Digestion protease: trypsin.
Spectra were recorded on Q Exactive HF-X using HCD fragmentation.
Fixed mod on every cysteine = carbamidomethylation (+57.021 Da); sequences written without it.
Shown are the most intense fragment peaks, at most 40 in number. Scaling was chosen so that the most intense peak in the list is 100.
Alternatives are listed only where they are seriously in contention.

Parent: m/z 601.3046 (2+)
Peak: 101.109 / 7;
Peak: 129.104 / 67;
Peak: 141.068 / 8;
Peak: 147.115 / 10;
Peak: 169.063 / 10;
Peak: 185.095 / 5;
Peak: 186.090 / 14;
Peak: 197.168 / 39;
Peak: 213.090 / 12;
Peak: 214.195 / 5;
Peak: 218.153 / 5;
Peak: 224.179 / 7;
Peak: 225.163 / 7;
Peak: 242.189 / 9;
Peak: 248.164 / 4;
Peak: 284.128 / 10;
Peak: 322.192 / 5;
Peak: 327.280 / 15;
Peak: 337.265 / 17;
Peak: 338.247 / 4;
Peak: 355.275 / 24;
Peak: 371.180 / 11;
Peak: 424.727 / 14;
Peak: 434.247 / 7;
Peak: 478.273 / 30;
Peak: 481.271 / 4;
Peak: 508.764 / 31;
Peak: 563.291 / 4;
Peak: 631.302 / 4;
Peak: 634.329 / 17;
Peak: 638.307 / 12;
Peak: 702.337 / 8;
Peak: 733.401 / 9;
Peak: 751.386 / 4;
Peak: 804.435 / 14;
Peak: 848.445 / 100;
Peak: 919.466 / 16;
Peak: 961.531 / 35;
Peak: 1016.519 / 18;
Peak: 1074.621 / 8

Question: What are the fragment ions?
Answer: y1 +K (147.115); y2 +T (248.164); y3 +W (434.247); y4 +E (563.291); y5 +A (634.329); y6 +V (733.401); y7 +A (804.435); y8 +D (919.466); y9 +P (1016.519); y9^2 (508.764); b2 +AN (186.090); y1-18 (129.104); b2-17 (169.063); internal PDA (284.128); K immonium (101.109)

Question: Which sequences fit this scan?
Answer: ANPDAVAEWTK, firm, 99%
Probably co-isolated: KIIPLCPYAK, charge 2, m/z 601.86; its peaks: y2 (218.153); b2 (242.189); b3 (355.275); y4 (478.273); y5 (638.307); y7 (848.445); y8 (961.531); y9 (1074.621)